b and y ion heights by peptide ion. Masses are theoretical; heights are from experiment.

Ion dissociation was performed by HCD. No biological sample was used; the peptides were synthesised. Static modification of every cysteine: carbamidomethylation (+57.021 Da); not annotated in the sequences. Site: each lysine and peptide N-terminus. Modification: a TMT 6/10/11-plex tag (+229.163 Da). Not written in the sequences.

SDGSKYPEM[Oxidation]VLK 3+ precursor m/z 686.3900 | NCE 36
317.20 (int. 136) [b1]
376.28 (int. 636) [y1]
432.23 (int. 757) [b2]
467.27 (int. 500) [b5++]
481.28 (int. 61) [y6++]
489.25 (int. 45) [b3]
489.36 (int. 484) [y2]
548.81 (int. 999) [b6++]
562.81 (int. 15) [y7++]
576.28 (int. 76) [b4]
588.43 (int. 272) [y3]
597.33 (int. 106) [b7++]
661.85 (int. 802) [b8++]
741.44 (int. 30) [y8++]
784.91 (int. 106) [b10++]
813.47 (int. 151) [y10++]
841.45 (int. 91) [b11++]
864.51 (int. 45) [y5]
870.98 (int. 30) [y11++]
933.54 (int. 182) [b5]
961.56 (int. 197) [y6]
1096.60 (int. 182) [b6]
1124.62 (int. 45) [y7]
1322.70 (int. 61) [b8]
1681.89 (int. 106) [b11]

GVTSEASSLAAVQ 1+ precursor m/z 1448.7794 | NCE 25
246.14 (int. 10) [y2]
287.19 (int. 10) [b1]
386.26 (int. 40) [b2]
487.31 (int. 50) [b3]
574.34 (int. 40) [b4]
703.38 (int. 160) [b5]
746.40 (int. 10) [y8]
774.42 (int. 180) [b6]
861.45 (int. 150) [b7]
948.48 (int. 200) [b8]
1061.57 (int. 370) [b9]
1132.60 (int. 569) [b10]
1203.64 (int. 719) [b11]
1302.71 (int. 999) [b12]

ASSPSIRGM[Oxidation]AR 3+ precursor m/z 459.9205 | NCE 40
175.12 (int. 629) [y1]
246.16 (int. 407) [y2]
301.21 (int. 148) [b1]
388.24 (int. 259) [b2]
450.21 (int. 74) [y4]
464.77 (int. 148) [b7++]
475.27 (int. 999) [b3]
493.29 (int. 74) [b8++]
566.80 (int. 37) [b9++]
572.32 (int. 37) [b4]
659.36 (int. 333) [b5]
772.44 (int. 74) [b6]

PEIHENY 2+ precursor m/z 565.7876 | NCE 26
182.08 (int. 60) [y1]
296.12 (int. 110) [y2]
353.71 (int. 350) [b4++]
418.23 (int. 609) [b5++]
425.17 (int. 40) [y3]
456.27 (int. 190) [b2]
475.25 (int. 999) [b6++]
562.23 (int. 110) [y4]
569.35 (int. 400) [b3]
675.31 (int. 50) [y5]
706.41 (int. 400) [b4]
835.45 (int. 280) [b5]
949.49 (int. 10) [b6]

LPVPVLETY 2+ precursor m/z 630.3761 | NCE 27
182.08 (int. 180) [y1]
283.13 (int. 440) [y2]
343.25 (int. 70) [b1]
539.38 (int. 519) [b3]
721.38 (int. 70) [y6]
735.50 (int. 999) [b5]
848.58 (int. 519) [b6]
977.62 (int. 709) [b7]
1078.67 (int. 50) [b8]

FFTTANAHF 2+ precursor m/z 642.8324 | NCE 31
166.09 (int. 20) [y1]
303.15 (int. 440) [y2]
374.18 (int. 70) [y3]
377.24 (int. 80) [b1]
488.23 (int. 30) [y4]
524.31 (int. 80) [b2]
560.29 (int. 170) [b8++]
625.35 (int. 110) [b3]
726.40 (int. 200) [b4]
761.36 (int. 20) [y7]
797.44 (int. 320) [b5]
908.43 (int. 20) [y8]
911.48 (int. 749) [b6]
982.52 (int. 999) [b7]

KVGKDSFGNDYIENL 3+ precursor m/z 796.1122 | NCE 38
132.10 (int. 51) [y1]
246.14 (int. 68) [y2]
294.22 (int. 17) [b1++]
343.75 (int. 17) [b2++]
550.89 (int. 17) [b4++]
587.43 (int. 68) [b1]
608.41 (int. 339) [b5++]
651.92 (int. 51) [b6++]
686.50 (int. 17) [b2]
725.46 (int. 34) [b7++]
753.97 (int. 51) [b8++]
810.99 (int. 85) [b9++]
868.50 (int. 999) [b10++]
950.03 (int. 220) [b11++]
1006.57 (int. 34) [b12++]
1071.10 (int. 17) [b13++]